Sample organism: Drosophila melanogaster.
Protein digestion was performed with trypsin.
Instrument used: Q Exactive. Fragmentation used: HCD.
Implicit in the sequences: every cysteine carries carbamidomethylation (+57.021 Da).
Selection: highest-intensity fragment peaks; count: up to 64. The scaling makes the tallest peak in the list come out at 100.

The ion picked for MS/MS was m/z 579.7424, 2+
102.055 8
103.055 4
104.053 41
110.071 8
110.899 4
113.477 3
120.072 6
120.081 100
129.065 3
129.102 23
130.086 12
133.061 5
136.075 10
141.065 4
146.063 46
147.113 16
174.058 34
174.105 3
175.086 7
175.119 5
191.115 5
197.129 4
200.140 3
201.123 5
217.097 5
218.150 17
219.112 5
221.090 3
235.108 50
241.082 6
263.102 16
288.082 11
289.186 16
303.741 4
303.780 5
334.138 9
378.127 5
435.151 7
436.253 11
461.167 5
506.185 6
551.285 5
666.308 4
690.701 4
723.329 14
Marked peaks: 147.113 -> y1 +K, 218.150 -> y2 +A, 289.186 -> y3 +A, 436.253 -> y4 +F, 551.285 -> y5 +D, 666.308 -> y6 +D, 723.329 -> y7 +G, 174.058 -> b1 +[+42.0106]-M, 129.102 -> y1-H2O, 130.086 -> y1-NH3, 200.140 -> y2-H2O, 201.123 -> y2-NH3, 146.063 -> a1, 219.112 -> internal FA, 235.108 -> internal DF-CO, 263.102 -> internal DF, 288.082 -> internal GDD, 334.138 -> internal DFA, 378.127 -> internal DDF, 435.151 -> internal DFGD, 104.053 -> imm(M), 120.081 -> imm(F)
Top hit: [+42.0106]-MDFGDDFAAK 99%
PTMs: acetylation on the N-terminus
Elemental formula: C51H71N11O18S
Monoisotopic mass: 1157.4699 Da
Precursor mass error: +0.3 ppm
Intensity explained: 80%
Bonds covered: 8 of 9
Protein: Clathrin light chain (Clc, Q9VWA1)
Order not fixed by the main ion series: D2-F3